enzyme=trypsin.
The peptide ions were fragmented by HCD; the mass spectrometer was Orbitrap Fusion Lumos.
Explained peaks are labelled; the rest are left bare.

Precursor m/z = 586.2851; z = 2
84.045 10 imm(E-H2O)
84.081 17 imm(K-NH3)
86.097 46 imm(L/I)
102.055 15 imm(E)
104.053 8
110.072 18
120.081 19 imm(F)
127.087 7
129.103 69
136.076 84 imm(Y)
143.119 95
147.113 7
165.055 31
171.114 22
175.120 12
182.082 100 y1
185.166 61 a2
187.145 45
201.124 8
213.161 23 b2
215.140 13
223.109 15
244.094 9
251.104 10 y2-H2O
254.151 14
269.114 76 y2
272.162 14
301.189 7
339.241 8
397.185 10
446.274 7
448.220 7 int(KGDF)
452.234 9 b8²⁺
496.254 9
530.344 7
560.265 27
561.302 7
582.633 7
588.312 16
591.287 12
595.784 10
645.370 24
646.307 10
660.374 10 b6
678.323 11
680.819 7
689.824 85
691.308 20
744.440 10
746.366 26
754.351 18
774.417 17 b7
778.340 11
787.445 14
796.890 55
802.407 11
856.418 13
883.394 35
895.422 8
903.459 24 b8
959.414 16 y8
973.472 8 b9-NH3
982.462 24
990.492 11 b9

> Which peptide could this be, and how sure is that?
VLKGDFNESY
Est. probability: 99%